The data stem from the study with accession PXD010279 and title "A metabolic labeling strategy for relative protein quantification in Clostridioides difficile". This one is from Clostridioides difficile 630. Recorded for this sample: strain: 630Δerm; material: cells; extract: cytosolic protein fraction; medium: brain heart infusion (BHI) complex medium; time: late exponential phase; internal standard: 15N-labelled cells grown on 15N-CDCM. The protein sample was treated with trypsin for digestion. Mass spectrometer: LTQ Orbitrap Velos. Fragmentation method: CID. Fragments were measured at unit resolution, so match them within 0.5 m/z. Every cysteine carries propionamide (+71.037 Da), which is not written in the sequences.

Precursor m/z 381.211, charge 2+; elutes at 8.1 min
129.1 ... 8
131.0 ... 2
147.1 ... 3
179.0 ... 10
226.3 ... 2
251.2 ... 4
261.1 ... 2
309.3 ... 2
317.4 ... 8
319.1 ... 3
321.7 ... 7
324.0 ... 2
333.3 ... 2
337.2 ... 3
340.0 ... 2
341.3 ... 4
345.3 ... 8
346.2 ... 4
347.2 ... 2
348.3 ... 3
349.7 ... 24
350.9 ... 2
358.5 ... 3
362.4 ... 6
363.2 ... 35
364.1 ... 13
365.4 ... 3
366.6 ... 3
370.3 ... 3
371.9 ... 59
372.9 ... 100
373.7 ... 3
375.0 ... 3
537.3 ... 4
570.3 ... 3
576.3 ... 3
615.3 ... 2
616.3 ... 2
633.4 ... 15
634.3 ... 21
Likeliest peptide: no confident match